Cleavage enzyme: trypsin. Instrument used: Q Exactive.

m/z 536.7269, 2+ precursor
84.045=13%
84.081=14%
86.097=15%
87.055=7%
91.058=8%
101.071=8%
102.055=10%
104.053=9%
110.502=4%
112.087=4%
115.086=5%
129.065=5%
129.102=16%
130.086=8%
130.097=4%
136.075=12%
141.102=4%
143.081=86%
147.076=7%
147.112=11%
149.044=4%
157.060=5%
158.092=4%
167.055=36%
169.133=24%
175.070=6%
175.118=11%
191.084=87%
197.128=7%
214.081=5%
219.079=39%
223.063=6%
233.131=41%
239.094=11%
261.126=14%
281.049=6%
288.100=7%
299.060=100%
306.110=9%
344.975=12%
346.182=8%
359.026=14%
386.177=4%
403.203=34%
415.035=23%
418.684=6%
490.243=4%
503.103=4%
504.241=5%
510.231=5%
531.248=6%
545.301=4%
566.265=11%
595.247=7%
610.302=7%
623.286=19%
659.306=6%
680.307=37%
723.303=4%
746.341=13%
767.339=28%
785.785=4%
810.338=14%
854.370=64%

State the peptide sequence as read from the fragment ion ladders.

Precursor (2+) at m/z 536.7269: neutral mass 1071.439 Da.

We read the y series from the C-terminus, starting from water plus a proton (19.018):
y1 175.118: +156.100 = R
y(n) 346.182: +171.064 = maybe G + N; order not shown
y(n) 403.203: +57.021 = G
y(n) 566.265: +163.062 = Y
y(n) 623.286: +57.021 = G
y(n) 680.307: +57.021 = G
y(n) 767.339: +87.032 = S
y(n) 854.370: +87.031 = S
Remaining mass between the last y ion and MH+: 218.08 = maybe A + M(+15.99), or M + S; order not shown

b ladder, read from the N-terminal end, beginning with a proton (1.007):
b2 219.079: +218.072 = maybe A + M(+15.99), or M + S; order not shown
b3 306.110: +87.031 = S

Sequence with mass gaps: [218.072 Da]SSGGYG[171.064 Da]R.

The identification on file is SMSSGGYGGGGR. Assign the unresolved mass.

218.072 Da is SM, whose residues add up to 218.073.
171.064 Da is GGG, whose residues add up to 171.064.
The whole peptide comes to 1071.440 Da, against 1071.439 measured.

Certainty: secure, 99%
Annotated peaks: 175.118 is y1, 346.182 is y4, 403.203 is y5, 566.265 is y6, 623.286 is y7, 680.307 is y8, 767.339 is y9, 854.370 is y10, 219.079 is b2, 306.110 is b3, 158.092 is y1-NH3, 386.177 is y5-NH3, 418.684 is y10-H2O^2, 288.100 is b3-H2O, 191.084 is a2, 104.053 is Imm-M, 112.087 is Imm-R-NH3, 136.075 is Imm-Y